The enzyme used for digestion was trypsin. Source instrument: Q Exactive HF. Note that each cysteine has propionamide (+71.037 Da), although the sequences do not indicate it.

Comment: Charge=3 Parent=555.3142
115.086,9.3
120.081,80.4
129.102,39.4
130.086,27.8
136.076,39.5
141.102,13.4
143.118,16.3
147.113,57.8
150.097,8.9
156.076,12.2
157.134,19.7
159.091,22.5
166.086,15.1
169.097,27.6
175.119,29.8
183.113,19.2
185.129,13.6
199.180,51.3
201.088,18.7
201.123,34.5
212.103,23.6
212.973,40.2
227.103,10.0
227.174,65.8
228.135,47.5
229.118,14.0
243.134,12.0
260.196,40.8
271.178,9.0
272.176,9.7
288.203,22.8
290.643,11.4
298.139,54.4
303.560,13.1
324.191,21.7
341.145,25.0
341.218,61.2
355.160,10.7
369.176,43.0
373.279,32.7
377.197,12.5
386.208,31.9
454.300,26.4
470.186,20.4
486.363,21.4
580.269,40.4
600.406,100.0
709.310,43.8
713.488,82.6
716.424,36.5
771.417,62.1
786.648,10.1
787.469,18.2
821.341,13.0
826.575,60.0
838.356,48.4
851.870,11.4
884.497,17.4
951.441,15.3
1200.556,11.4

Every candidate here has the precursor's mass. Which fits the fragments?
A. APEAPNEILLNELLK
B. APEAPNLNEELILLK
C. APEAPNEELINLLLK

The answer is C. Looking at matched b and y ions, we get 8 for A, 8 for B and 14 for C.

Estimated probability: 0.95
Annotation: 600.406 is y5, 713.488 is y6, 341.218 is LIN internal, 826.575 is y7, 147.113 is y1, 298.139 is b3, 838.356 is b8, 709.310 is b7, 369.176 is b4, 260.196 is y2, 580.269 is b6, 129.102 is y1-H2O, 373.279 is y3, 130.086 is y1-NH3, 169.097 is b2, 454.300 is LINL internal, 341.145 is PNE internal, 486.363 is y4, 470.186 is PNEE internal, 951.441 is b9, 141.102 is a2